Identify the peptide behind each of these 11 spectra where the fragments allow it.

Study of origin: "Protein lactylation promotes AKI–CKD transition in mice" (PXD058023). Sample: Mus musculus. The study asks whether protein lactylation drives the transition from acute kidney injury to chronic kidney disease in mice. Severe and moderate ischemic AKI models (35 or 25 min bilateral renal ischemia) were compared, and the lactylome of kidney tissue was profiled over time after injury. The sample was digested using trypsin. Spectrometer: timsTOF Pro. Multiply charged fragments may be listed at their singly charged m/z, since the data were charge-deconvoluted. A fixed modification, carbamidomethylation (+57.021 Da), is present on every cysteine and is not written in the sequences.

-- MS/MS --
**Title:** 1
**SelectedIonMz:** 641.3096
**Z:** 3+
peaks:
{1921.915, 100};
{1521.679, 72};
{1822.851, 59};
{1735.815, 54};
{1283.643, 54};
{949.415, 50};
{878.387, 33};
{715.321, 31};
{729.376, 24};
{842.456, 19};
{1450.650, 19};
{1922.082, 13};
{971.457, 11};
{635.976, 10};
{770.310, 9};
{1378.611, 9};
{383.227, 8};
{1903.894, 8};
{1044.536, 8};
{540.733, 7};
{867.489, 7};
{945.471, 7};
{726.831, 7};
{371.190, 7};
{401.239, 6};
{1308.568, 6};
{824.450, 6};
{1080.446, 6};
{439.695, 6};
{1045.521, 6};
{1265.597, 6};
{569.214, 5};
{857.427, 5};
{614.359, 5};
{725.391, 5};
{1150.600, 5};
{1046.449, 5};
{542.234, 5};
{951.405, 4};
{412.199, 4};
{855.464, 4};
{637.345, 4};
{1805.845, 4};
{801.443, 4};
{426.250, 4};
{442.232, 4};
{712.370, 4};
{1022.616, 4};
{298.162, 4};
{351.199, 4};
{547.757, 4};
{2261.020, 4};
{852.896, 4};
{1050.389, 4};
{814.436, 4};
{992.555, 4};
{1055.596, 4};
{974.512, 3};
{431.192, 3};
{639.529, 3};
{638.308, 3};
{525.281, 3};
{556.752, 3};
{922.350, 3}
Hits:
#1 VSK[hydroxyisobutyryl]AAADLMAYCEAHAK, probability 0.65
#2 none of these, probability 0.35
Annotated peaks: 371.190 (int(AADL)) | 383.227 (b3-H2O) | 401.239 (b3) | 426.250 (y4) | 431.192 (int(ADLM)) | 439.695 (y7++) | 540.733 (y9++) | 614.359 (b6) | 715.321 (y6) | 729.376 (b7) | 824.450 (b8-H2O) | 842.456 (b8) | 852.896 (b15++) | 878.387 (y7) | 949.415 (y8) | 1044.536 (b10) | 1080.446 (y9) | 1308.568 (y11) | 1450.650 (y13) | 1521.679 (y14) | 1735.815 (y15) | 1805.845 (y16-NH3) | 1822.851 (y16) | 1921.915 (p)

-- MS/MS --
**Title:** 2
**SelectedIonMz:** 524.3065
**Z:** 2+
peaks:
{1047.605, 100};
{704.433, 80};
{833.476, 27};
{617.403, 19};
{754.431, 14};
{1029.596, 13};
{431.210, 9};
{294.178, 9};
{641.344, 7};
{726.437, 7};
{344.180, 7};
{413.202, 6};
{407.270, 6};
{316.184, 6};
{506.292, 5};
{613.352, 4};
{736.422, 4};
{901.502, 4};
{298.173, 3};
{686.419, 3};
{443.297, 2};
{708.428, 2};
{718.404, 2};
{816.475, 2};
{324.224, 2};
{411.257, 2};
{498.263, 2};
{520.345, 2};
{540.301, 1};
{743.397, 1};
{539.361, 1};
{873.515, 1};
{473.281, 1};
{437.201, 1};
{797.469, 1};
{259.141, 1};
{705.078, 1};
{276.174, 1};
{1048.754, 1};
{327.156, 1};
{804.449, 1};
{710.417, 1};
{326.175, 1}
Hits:
#1 K[hydroxyisobutyryl]ESPLLFK, probability 0.90
Mods: hydroxyisobutyrylation on K1
Backbone bonds with an ion: 7 of 7
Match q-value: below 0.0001
Order not shown by the fragments: none
Annotated peaks: 294.178 (y2) | 298.173 (int(SPL)) | 316.184 (a2) | 324.224 (int(PLL)) | 326.175 (b2-H2O) | 327.156 (b2-NH3) | 344.180 (b2) | 407.270 (y3) | 411.257 (int(SPLL)) | 413.202 (b3-H2O) | 431.210 (b3) | 520.345 (y4) | 613.352 (a5) | 617.403 (y5) | 641.344 (b5) | 686.419 (y6-H2O) | 704.433 (y6) | 726.437 (a6) | 736.422 (b6-H2O) | 754.431 (b6) | 833.476 (y7) | 901.502 (b7) | 1047.605 (p)

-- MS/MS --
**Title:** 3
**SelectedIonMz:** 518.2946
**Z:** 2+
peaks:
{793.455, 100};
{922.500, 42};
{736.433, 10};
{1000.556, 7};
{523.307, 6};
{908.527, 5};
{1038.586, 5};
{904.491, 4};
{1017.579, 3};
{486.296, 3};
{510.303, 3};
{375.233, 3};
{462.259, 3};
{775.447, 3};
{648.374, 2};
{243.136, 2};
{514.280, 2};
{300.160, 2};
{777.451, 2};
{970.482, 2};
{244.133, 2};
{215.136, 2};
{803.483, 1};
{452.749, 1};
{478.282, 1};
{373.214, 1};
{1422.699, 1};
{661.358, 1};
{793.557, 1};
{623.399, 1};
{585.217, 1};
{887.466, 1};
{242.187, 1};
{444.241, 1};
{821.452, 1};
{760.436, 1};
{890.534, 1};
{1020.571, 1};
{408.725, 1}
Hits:
#1 IEGK[hydroxyisobutyryl]FSLR, probability 0.90
Mods: hydroxyisobutyrylation on K4
Backbone bonds with an ion: 5 of 7
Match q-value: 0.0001
Order not shown by the fragments: S6-R8
Annotated peaks: 215.136 (a2) | 243.136 (b2) | 300.160 (b3) | 375.233 (y3) | 452.749 (y7-H2O++) | 486.296 (a4) | 514.280 (b4) | 661.358 (b5) | 736.433 (y5) | 775.447 (y6-H2O) | 793.455 (y6) | 904.491 (y7-H2O) | 922.500 (y7)

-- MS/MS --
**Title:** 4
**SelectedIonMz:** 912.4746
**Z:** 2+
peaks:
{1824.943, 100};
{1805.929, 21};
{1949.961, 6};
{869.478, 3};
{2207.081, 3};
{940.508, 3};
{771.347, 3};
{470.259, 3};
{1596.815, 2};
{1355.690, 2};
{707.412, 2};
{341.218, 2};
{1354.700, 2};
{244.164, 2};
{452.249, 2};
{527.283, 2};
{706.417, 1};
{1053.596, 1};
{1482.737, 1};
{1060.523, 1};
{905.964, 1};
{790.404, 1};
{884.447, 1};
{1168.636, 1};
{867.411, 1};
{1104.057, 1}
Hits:
#1 QVLEGEDIAYK[hydroxyisobutyryl]FTPK, probability 0.85
#2 none of these, probability 0.15
Mods: hydroxyisobutyrylation on K11
Backbone bonds with an ion: 10 of 14
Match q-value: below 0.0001
Order not shown by the fragments: Q1-V2, K11-T13, P14-K15
Annotated peaks: 244.164 (y2) | 341.218 (b3) | 452.249 (b4-H2O) | 470.259 (b4) | 527.283 (b5) | 706.417 (y5) | 771.347 (b7) | 790.404 (y13-NH3++) | 867.411 (b8-NH3) | 869.478 (y6) | 884.447 (b8) | 940.508 (y7) | 1053.596 (y8) | 1168.636 (y9) | 1354.700 (y11) | 1596.815 (y13)

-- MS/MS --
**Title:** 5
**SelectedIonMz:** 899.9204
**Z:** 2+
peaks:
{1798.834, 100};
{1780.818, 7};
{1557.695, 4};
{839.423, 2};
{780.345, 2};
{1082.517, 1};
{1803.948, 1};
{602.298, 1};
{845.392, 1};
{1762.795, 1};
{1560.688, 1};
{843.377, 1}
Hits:
#1 LQTQMDQDEGTK[hydroxyisobutyryl]YR, probability 0.35
#2 none of these, probability 0.65
Annotated peaks: 602.298 (b5) | 839.423 (y6) | 843.377 (y13++) | 845.392 (b7) | 1082.517 (y8) | 1557.695 (y12) | 1798.834 (p)

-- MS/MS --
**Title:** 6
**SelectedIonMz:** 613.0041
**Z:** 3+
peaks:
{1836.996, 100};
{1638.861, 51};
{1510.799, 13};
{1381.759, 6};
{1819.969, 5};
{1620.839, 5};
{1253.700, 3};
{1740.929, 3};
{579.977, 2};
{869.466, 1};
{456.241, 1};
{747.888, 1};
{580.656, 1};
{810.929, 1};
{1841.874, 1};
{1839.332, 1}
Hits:
#1 VVQEQGTHPKFQK[hydroxyisobutyryl]PK, probability 0.20
#2 VVQEQGTHPK[hydroxyisobutyryl]FQKPK, probability 0.15
#3 none of these, probability 0.65
Positional isomers that this scan does not fully resolve.
Annotated peaks (top candidate): 456.241 (b4) | 579.977 (y14+++) | 810.929 (y13-H2O++) | 869.466 (y14++) | 1253.700 (y10) | 1381.759 (y11) | 1510.799 (y12) | 1620.839 (y13-H2O) | 1638.861 (y13) | 1836.996 (p)

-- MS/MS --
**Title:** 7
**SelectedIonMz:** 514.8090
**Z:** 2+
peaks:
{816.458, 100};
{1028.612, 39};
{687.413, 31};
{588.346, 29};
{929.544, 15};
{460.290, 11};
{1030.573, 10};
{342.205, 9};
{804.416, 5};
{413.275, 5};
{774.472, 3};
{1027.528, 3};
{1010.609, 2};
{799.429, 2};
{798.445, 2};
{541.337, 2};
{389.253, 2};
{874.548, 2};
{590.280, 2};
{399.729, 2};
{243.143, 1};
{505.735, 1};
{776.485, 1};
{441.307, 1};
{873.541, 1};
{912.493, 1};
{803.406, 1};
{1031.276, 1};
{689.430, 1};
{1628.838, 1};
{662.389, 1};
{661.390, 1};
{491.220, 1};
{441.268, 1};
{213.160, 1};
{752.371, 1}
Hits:
#1 VIEVQAK[hydroxyisobutyryl]R, probability 0.90
Mods: hydroxyisobutyrylation on K7
Backbone bonds with an ion: 6 of 7
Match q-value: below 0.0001
Order not shown by the fragments: K7-R8
Annotated peaks: 213.160 (b2) | 342.205 (b3) | 389.253 (y2) | 399.729 (y6-H2O++) | 413.275 (a4) | 441.268 (b4) | 460.290 (y3) | 588.346 (y4) | 687.413 (y5) | 798.445 (y6-H2O) | 799.429 (y6-NH3) | 816.458 (y6) | 929.544 (y7) | 1028.612 (p)

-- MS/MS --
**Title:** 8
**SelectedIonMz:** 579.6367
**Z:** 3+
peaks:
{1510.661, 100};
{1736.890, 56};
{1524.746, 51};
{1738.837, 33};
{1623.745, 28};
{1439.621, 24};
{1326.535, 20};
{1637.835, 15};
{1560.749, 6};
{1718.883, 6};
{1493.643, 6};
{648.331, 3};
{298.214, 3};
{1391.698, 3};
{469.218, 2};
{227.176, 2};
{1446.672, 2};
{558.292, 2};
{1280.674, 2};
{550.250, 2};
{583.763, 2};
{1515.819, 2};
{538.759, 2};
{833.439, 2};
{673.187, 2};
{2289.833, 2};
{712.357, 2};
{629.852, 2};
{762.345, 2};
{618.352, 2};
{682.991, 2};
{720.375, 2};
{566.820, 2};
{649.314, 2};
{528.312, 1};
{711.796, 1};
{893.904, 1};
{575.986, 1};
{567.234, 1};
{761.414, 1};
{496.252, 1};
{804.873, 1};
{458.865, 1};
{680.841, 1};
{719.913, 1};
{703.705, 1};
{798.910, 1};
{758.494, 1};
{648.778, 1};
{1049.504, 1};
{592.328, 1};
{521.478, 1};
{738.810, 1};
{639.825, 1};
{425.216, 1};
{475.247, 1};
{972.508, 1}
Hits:
#1 VIDEK[hydroxyisobutyryl]FSALEEKDK, probability 0.30
#2 none of these, probability 0.70
Annotated peaks: 648.331 (y5) | 761.414 (y6) | 1049.504 (y9-NH3) | 1280.674 (y10) | 1391.698 (y11-H2O) | 1524.746 (y12) | 1637.835 (y13)

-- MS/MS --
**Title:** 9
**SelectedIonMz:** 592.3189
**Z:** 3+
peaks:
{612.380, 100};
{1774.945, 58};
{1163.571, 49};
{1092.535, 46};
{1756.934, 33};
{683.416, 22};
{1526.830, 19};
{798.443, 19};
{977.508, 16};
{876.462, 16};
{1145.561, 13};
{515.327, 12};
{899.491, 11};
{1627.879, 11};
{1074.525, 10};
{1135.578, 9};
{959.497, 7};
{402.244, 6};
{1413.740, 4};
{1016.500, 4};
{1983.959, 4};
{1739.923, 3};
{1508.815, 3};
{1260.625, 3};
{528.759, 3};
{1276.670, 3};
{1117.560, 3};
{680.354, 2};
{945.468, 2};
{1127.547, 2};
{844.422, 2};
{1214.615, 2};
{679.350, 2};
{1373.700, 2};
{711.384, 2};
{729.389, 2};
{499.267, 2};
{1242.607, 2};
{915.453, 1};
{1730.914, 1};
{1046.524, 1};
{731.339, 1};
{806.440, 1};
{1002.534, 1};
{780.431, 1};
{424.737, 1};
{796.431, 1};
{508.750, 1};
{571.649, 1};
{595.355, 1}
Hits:
#1 FTLHYK[hydroxyisobutyryl]TDAPLNIR, probability 0.90
Mods: hydroxyisobutyrylation on K6
Backbone bonds with an ion: 10 of 13
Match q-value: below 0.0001
Order not shown by the fragments: Y5-K6, N12-R14
Annotated peaks: 402.244 (y3) | 499.267 (b4) | 515.327 (y4) | 595.355 (y5-NH3) | 612.380 (y5) | 683.416 (y6) | 780.431 (y7-H2O) | 798.443 (y7) | 876.462 (b6) | 899.491 (y8) | 959.497 (b7-H2O) | 977.508 (b7) | 1074.525 (b8-H2O) | 1092.535 (b8) | 1135.578 (a9) | 1145.561 (b9-H2O) | 1163.571 (b9) | 1242.607 (b10-H2O) | 1260.625 (b10) | 1276.670 (y10) | 1373.700 (b11) | 1413.740 (y11) | 1508.815 (y12-H2O) | 1526.830 (y12) | 1627.879 (y13) | 1774.945 (p)

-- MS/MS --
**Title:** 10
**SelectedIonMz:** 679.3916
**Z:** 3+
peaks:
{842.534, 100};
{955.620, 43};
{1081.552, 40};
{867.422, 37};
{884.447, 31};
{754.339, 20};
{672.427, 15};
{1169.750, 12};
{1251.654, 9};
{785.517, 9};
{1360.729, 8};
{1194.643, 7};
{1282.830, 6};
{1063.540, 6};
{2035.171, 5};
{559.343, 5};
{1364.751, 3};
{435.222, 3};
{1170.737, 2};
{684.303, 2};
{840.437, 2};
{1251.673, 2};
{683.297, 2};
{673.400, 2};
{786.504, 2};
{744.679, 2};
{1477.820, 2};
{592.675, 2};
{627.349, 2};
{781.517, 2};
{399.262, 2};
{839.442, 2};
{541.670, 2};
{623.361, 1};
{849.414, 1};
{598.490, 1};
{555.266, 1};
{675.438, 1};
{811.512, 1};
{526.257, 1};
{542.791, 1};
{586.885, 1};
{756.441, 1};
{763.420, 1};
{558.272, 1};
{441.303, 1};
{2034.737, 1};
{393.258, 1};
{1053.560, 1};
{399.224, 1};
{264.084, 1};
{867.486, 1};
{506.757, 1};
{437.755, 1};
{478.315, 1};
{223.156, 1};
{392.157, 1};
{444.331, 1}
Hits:
#1 HISTDEALK[hydroxyisobutyryl]LGILDVVVK, probability 0.40
#2 none of these, probability 0.60
Annotated peaks: 223.156 (a2) | 393.258 (y7++) | 399.224 (int(GILD)) | 399.262 (int(ALK[hydroxyisobutyryl])) | 478.315 (y9++) | 559.343 (y5) | 672.427 (y6) | 673.400 (p-H2O+++) | 683.297 (b6) | 754.339 (b7) | 785.517 (y7) | 842.534 (y8) | 849.414 (b8-H2O) | 867.422 (b8) | 955.620 (y9) | 1053.560 (a9) | 1063.540 (b9-H2O) | 1081.552 (b9) | 1169.750 (y10) | 1194.643 (b10) | 1251.654 (b11) | 1282.830 (y11) | 1364.751 (b12) | 1477.820 (b13)

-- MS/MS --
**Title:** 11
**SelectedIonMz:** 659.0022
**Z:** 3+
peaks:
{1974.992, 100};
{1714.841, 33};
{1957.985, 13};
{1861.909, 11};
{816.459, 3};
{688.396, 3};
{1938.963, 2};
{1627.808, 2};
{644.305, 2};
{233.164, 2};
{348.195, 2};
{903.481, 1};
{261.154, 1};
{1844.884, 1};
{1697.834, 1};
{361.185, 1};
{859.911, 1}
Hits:
#1 IFSGSSHQDLSQK[hydroxyisobutyryl]IADR, probability 0.40
#2 none of these, probability 0.60
Annotated peaks: 233.164 (a2) | 348.195 (b3) | 361.185 (y3) | 644.305 (b12++) | 688.396 (y5) | 816.459 (y6) | 1627.808 (y14) | 1714.841 (y15) | 1844.884 (y16-NH3) | 1861.909 (y16) | 1974.992 (p)